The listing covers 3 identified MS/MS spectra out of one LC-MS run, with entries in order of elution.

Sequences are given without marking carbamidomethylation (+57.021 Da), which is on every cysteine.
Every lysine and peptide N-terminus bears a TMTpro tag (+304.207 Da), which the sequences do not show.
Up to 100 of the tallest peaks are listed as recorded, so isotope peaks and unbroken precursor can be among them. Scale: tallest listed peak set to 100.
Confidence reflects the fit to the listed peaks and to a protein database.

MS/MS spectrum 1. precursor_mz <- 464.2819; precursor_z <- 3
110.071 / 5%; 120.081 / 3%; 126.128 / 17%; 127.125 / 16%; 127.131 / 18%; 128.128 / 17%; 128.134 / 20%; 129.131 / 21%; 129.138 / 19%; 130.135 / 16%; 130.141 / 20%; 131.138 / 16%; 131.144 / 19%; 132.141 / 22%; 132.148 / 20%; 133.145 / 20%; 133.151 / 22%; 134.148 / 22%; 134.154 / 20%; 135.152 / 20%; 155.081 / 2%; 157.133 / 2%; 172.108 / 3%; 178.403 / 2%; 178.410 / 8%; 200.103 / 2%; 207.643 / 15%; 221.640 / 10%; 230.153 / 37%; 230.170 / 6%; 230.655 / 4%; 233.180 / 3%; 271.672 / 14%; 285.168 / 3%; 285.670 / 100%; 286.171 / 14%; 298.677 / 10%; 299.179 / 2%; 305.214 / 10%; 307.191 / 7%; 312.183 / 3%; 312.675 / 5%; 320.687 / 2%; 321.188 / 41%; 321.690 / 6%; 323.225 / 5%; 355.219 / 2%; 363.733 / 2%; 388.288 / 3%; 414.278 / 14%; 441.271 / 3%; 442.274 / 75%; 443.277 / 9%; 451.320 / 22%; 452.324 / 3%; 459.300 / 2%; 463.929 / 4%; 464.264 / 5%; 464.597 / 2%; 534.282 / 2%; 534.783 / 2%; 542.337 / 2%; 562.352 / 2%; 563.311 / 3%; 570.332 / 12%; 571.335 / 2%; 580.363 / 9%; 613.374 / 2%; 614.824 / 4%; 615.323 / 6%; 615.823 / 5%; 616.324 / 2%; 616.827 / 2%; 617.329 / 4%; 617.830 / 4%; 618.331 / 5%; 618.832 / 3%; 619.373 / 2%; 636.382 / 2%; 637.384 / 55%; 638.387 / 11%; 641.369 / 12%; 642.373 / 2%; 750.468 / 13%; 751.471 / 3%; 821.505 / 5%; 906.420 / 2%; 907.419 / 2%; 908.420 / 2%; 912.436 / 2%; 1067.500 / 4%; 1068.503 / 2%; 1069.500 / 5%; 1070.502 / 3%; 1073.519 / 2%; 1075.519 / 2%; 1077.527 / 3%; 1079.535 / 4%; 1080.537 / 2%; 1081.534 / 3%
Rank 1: HQAIGEK (prob. 99%)
Bonds covered: 6 of 6; Residues the ladder does not order: none
Assigned peaks:
* 110.071 = Imm-H
* 126.128 = tag reporter
* 127.125 = tag reporter
* 127.131 = tag reporter
* 128.128 = tag reporter
* 128.134 = tag reporter
* 129.131 = tag reporter
* 129.138 = tag reporter
* 130.135 = tag reporter
* 130.141 = tag reporter
* 131.138 = tag reporter
* 131.144 = tag reporter
* 132.141 = tag reporter
* 132.148 = tag reporter
* 133.145 = tag reporter
* 133.151 = tag reporter
* 134.148 = tag reporter
* 134.154 = tag reporter
* 135.152 = tag reporter
* 172.108 = int(QA-CO)
* 200.103 = int(QA)
* 221.640 = b1^2
* 285.670 = b2^2
* 286.171 = b2^2 iso1
* 305.214 = cleaved tag
* 312.183 = b3-H2O^2
* 312.675 = b3-NH3^2
* 321.188 = b3^2
* 321.690 = b3^2 iso1
* 414.278 = a1
* 442.274 = b1
* 443.277 = b1 iso1
* 451.320 = y1
* 452.324 = y1 iso1
* 542.337 = a2
* 562.352 = y2-H2O
* 570.332 = b2
* 571.335 = b2 iso1
* 580.363 = y2
* 613.374 = a3
* 619.373 = y3-H2O
* 637.384 = y3
* 638.387 = y3 iso1
* 641.369 = b3
* 642.373 = b3 iso1
* 750.468 = y4
* 751.471 = y4 iso1
* 821.505 = y5

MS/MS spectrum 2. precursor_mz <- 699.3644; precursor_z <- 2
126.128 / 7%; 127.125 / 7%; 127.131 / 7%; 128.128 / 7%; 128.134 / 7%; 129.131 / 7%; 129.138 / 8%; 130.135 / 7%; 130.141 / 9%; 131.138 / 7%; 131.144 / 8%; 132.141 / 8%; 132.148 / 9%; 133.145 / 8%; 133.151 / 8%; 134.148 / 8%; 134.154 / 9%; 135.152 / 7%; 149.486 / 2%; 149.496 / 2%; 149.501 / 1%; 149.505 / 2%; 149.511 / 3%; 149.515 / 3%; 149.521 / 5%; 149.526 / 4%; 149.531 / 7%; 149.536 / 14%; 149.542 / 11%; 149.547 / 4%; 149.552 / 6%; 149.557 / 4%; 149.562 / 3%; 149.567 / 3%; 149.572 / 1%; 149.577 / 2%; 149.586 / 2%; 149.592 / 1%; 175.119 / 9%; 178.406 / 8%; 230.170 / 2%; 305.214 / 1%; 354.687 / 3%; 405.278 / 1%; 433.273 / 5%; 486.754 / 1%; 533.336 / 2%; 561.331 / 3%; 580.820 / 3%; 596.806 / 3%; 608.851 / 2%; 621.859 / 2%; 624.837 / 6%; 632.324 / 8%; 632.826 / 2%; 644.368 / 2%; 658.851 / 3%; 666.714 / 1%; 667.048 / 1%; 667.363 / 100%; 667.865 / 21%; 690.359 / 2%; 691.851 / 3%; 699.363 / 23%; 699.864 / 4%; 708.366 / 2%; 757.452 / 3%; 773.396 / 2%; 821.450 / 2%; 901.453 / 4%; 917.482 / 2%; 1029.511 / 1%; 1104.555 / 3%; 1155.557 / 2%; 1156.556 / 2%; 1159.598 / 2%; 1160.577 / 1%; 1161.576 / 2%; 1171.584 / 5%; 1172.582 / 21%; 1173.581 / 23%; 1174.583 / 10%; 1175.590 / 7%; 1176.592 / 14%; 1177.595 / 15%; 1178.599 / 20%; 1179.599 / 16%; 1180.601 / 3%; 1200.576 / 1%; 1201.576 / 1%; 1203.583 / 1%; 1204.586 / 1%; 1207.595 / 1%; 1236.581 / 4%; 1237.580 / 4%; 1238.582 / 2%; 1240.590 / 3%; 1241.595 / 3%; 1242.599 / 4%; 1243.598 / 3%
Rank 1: QQM(+15.99)LCLER (prob. 90%)
Bonds covered: 5 of 7; Taxon: Homo sapiens; Residues the ladder does not order: C5-E7
Assigned peaks:
* 126.128 = tag reporter
* 127.125 = tag reporter
* 127.131 = tag reporter
* 128.128 = tag reporter
* 128.134 = tag reporter
* 129.131 = tag reporter
* 129.138 = tag reporter
* 130.135 = tag reporter
* 130.141 = tag reporter
* 131.138 = tag reporter
* 131.144 = tag reporter
* 132.141 = tag reporter
* 132.148 = tag reporter
* 133.145 = tag reporter
* 133.151 = tag reporter
* 134.148 = tag reporter
* 134.154 = tag reporter
* 135.152 = tag reporter
* 175.119 = y1
* 305.214 = cleaved tag
* 405.278 = a1
* 433.273 = b1
* 533.336 = a2
* 561.331 = b2
* 644.368 = b3-CH4SO
* 667.363 = parent-CH4SO^2
* 667.865 = parent-CH4SO^2 iso1
* 690.359 = y5
* 699.363 = parent^2
* 699.864 = parent^2 iso1
* 708.366 = b3
* 757.452 = b4-CH4SO
* 773.396 = y6-CH4SO
* 821.450 = b4
* 901.453 = y7-CH4SO
* 917.482 = b5-CH4SO

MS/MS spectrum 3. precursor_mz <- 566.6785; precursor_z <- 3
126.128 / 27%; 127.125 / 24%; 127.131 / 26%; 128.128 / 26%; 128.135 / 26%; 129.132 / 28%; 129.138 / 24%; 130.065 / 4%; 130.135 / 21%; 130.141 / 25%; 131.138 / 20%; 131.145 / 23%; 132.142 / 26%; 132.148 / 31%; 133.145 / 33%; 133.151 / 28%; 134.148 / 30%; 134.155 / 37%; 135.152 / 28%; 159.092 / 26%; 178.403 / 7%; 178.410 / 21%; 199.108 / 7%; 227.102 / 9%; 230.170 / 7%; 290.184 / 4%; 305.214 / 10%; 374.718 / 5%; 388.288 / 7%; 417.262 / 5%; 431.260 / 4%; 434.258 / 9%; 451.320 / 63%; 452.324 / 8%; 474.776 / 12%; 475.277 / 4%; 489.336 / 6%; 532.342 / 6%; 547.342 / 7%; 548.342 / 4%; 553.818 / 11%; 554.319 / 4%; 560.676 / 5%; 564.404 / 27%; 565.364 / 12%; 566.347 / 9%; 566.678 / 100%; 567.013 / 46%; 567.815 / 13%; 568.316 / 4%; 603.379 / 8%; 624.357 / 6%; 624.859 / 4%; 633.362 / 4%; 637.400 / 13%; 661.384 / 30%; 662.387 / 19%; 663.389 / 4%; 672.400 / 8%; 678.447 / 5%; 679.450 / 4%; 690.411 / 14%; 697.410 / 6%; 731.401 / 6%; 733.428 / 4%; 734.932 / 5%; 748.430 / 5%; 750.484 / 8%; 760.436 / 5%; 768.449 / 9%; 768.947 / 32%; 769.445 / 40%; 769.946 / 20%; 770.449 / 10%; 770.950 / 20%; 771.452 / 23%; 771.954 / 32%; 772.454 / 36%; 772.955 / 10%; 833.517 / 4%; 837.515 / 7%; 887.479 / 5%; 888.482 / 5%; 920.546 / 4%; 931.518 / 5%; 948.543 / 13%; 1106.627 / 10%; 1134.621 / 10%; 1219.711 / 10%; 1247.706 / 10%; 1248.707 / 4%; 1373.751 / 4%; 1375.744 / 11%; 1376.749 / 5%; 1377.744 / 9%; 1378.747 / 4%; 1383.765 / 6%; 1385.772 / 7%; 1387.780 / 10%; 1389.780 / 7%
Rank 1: RGETLSWLK (prob. 99%)
Bonds covered: 5 of 8; Taxon: Homo sapiens; Residues the ladder does not order: R1-T4
Assigned peaks:
* 126.128 = tag reporter
* 127.125 = tag reporter
* 127.131 = tag reporter
* 128.128 = tag reporter
* 128.135 = tag reporter
* 129.132 = tag reporter
* 129.138 = tag reporter
* 130.135 = tag reporter
* 130.141 = tag reporter
* 131.138 = tag reporter
* 131.145 = tag reporter
* 132.142 = tag reporter
* 132.148 = tag reporter
* 133.145 = tag reporter
* 133.151 = tag reporter
* 134.148 = tag reporter
* 134.155 = tag reporter
* 135.152 = tag reporter
* 159.092 = Imm-W
* 305.214 = cleaved tag
* 374.718 = b4^2
* 431.260 = b5^2
* 451.320 = y1
* 452.324 = y1 iso1
* 474.776 = b6^2
* 475.277 = b6^2 iso1
* 560.676 = parent-H2O^3
* 564.404 = y2
* 566.678 = parent^3
* 567.013 = parent^3 iso1
* 624.357 = b8^2
* 624.859 = b8^2 iso1
* 731.401 = b4-NH3
* 748.430 = b4
* 750.484 = y3
* 837.515 = y4
* 920.546 = a6
* 931.518 = b6-NH3
* 948.543 = b6
* 1106.627 = a7
* 1134.621 = b7
* 1219.711 = y8-H2O
* 1247.706 = b8
* 1248.707 = b8 iso1

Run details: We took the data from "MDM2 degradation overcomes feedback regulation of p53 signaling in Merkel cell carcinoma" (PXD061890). The biological material was derived from Homo sapiens. Digestion of the proteins employed trypsin. Instrument = Orbitrap Fusion Lumos; fragmentation = HCD.